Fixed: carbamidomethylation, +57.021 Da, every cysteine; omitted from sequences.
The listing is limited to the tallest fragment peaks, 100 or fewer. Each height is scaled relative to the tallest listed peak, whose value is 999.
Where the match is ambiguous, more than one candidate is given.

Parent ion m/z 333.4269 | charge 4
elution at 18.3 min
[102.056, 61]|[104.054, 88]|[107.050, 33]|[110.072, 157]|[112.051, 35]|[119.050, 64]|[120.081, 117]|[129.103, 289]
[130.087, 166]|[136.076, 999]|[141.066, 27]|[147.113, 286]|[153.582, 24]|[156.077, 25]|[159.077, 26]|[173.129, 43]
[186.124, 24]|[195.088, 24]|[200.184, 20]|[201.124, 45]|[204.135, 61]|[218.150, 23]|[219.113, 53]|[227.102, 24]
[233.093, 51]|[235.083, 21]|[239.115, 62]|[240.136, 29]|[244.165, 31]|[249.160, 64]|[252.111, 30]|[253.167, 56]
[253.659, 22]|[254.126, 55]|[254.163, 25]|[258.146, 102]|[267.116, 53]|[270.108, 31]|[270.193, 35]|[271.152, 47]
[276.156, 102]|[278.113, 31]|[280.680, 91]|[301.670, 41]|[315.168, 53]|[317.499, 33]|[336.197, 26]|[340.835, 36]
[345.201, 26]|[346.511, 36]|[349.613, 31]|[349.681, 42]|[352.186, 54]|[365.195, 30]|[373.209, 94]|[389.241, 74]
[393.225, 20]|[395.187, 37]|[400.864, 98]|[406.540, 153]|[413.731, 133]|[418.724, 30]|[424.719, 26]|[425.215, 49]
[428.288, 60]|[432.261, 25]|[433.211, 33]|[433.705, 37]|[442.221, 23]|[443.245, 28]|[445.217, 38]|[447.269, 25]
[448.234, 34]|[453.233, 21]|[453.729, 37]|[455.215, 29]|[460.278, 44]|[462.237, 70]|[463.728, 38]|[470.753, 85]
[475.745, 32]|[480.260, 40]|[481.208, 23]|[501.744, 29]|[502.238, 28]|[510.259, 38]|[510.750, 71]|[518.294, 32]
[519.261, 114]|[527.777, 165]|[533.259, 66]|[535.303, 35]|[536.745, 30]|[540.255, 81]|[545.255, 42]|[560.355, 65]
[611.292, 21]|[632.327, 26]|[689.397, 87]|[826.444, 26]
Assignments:
147.11  y1 +K
204.14  y2 +G
447.27  y4 +RS
560.36  y5 +I
280.68  y5^2
689.40  y6 +E
345.20  y6^2
413.73  y7^2 +H
276.16  y7^3
470.75  y8^2 +N
527.78  y9^2 +N
352.19  y9^3
406.54  y10^3 +Y
129.10  y1-18
130.09  y1-17
186.12  y2-18
336.20  y6-18^2
462.24  y8-17^2
519.26  y9-17^2
249.16  a2
252.11  NH internal
270.19  IR internal
278.11  YN internal
102.06  imm E
110.07  imm H
136.08  imm Y
Match: LYNNHEIRSGK
Reliability: secure
Modified residues: none
Matched intensity: 53%
Bond coverage: 9 of 10
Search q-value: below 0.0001
Protein's organism: Mus musculus
Observed mass: 1329.678 Da

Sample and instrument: The material is from Mus musculus. The sample: material: primary hepatocytes; genotype: liver-specific Cluh knockout. Digestion of the proteins employed trypsin. These are HCD spectra acquired on Q Exactive.